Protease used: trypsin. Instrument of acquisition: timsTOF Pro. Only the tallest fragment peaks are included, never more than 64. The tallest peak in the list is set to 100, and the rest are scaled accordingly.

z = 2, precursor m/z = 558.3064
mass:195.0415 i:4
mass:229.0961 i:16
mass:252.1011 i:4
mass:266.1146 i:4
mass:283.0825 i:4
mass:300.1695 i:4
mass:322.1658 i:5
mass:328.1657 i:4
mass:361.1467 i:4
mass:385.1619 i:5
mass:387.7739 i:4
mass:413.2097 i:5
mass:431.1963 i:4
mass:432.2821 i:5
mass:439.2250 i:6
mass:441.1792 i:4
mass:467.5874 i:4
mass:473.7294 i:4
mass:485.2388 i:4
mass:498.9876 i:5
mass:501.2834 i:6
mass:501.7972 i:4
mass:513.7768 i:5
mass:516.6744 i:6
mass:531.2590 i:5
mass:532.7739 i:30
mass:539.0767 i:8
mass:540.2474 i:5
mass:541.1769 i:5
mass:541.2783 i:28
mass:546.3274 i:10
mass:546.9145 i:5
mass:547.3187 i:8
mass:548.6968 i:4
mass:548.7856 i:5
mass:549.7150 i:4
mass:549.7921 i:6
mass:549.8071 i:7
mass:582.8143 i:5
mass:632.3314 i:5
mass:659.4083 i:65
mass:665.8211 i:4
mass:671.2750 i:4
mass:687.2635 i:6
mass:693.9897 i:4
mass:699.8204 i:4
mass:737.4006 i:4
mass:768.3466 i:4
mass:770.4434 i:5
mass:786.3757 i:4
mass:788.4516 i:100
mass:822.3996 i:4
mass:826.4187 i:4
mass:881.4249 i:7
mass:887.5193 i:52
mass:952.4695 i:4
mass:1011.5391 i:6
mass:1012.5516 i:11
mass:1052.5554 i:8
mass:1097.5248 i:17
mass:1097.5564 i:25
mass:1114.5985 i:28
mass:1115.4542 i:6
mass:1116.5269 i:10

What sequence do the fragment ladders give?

Converting the precursor at m/z 558.3064 (2+) to neutral mass gives 1114.598 Da.

y ladder, starting at 19.018 for water plus a proton, read from the C-terminus:
y(n) 432.2821: +413.2643 = a gap (residues unknown)
y(n) 546.3274: +114.0453 = N
y(n) 659.4083: +113.0809 = L/I
y(n) 788.4516: +129.0433 = E
y(n) 887.5193: +99.0677 = V
Whole peptide (MH+) minus the last y ion: 228.09 = a gap (could be M + P, or N + N, in either order)

b series (read from the N-terminus; start 1.007, a proton):
b2 229.0961: +228.0888 = a gap (could be M + P, or N + N, in either order)
b3 328.1657: +99.0696 = V

The steps fix {228.0888}VELN{413.2643}, where a mass stands for residues that they leave open. Read L as L or I.

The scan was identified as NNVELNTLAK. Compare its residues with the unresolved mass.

The gap of 228.0888 is NN, calculated 228.086.
The gap of 413.2643 is TLAK, calculated 413.264.
Peptide mass: 1114.598 Da (calculated).

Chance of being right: 99%
Fragment annotation: 432.28 y4+, 546.33 y5+, 659.41 y6+, 788.45 y7+, 887.52 y8+, 501.28 y9++, 229.10 b2+, 328.17 b3+, 770.44 y7-H2O+, 768.35 b7-NH3+, 881.42 b8-NH3+, 952.47 b9-NH3+, 300.17 a3+, 549.79 prec-NH3++